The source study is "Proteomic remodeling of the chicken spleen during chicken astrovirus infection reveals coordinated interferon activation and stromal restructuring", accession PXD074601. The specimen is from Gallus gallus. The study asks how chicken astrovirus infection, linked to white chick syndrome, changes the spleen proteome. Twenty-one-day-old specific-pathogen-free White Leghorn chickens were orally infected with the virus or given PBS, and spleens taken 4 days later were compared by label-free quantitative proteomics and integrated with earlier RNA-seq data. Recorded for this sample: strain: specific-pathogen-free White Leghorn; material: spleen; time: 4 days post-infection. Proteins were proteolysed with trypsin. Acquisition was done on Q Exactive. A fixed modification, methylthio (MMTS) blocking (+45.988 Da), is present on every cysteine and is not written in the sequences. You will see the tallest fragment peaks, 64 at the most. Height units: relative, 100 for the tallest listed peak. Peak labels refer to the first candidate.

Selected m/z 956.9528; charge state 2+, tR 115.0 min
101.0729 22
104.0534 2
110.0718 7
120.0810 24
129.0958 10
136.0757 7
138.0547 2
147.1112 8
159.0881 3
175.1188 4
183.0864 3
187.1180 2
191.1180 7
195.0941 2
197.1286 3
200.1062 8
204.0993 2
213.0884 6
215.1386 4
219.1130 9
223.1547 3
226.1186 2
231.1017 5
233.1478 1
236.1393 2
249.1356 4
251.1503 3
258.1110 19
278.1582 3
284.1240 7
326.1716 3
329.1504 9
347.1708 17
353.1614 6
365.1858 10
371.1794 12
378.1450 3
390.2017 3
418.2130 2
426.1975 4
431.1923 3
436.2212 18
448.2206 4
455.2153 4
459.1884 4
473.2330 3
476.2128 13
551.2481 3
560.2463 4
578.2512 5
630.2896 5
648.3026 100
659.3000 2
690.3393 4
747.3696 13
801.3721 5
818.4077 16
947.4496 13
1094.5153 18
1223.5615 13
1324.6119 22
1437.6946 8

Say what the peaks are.
y1 = 147.1112 | y3 = 365.1858 | y4 = 436.2212 | y5 = 551.2481 | y6 = 648.3026 | y7 = 747.3696 | y8 = 818.4077 | y9 = 947.4496 | y10 = 1094.5153 | y11 = 1223.5615 | y12 = 1324.6119 | y13 = 1437.6946 | b2 = 219.1130 | b3 = 347.1708 | b4 = 476.2128 | b6 = 690.3393 | y4-H2O = 418.2130 | y6-H2O = 630.2896 | b4-NH3 = 459.1884 | b7-H2O = 801.3721 | a2 = 191.1180 | a4 = 448.2206 | int(VP) = 197.1286 | int(PD) = 213.0884 | int(LT) = 215.1386 | int(PDA) = 284.1240 | imm M = 104.0534 | imm F = 120.0810

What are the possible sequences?
FAQELTEFEAVPDASMK, 0.99